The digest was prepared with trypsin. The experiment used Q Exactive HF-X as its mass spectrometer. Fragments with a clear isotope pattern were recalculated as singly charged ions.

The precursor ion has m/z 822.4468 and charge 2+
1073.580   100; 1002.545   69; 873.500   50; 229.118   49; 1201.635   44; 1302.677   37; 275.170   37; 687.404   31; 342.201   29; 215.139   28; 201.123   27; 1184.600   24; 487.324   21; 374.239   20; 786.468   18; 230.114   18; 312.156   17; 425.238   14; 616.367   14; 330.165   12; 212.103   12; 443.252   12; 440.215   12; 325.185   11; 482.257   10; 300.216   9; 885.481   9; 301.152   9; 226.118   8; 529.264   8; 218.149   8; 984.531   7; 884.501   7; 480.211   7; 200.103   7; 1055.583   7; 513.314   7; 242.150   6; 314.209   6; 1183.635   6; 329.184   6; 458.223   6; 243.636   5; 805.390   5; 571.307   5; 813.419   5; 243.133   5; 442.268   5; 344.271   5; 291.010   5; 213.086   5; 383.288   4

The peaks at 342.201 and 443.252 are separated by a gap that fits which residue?
The gap equals 101.051 and corresponds to threonine (T), which has a residue mass of 101.048.

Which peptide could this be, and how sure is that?
IDLTQAESVAELVGAK
Assignment confidence: firm

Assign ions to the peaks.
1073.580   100 [y11]; 1002.545   69 [y10]; 873.500   50 [y9]; 229.118   49 [b2]; 1201.635   44 [y12]; 1302.677   37 [y13]; 275.170   37 [y3]; 687.404   31 [y7]; 342.201   29 [b3]; 215.139   28 [internal LT]; 201.123   27 [a2]; 1184.600   24 [y12-NH3]; 487.324   21 [y5]; 374.239   20 [y4]; 786.468   18 [y8]; 230.114   18 [internal TQ]; 312.156   17 [internal DLT-H2O]; 425.238   14 [b4-H2O]; 616.367   14 [y6]; 330.165   12 [internal DLT]; 212.103   12 [internal TQ-H2O]; 443.252   12 [b4]; 440.215   12 [?]; 325.185   11 [?]; 482.257   10 [?]; 300.216   9 [?]; 885.481   9 [?]; 301.152   9 [internal TQA]; 226.118   8 [?]; 529.264   8 [?]; 218.149   8 [y2]; 984.531   7 [y10-H2O]; 884.501   7 [?]; 480.211   7 [?]; 200.103   7 [internal QA]; 1055.583   7 [y11-H2O]; 513.314   7 [?]; 242.150   6 [?]; 314.209   6 [a3]; 1183.635   6 [y12-H2O]; 329.184   6 [?]; 458.223   6 [internal DLTQ]; 243.636   5 [?]; 805.390   5 [?]; 571.307   5 [b5]; 813.419   5 [?]; 243.133   5 [internal EL]; 442.268   5 [?]; 344.271   5 [?]; 291.010   5 [?]; 213.086   5 [?]; 383.288   4 [?]

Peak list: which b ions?
b2, b3, b4 and b5.

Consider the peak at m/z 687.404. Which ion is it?
The peak at m/z 687.404 is the ion y7, which here means the last 7 residues (AELVGAK), charge 1+.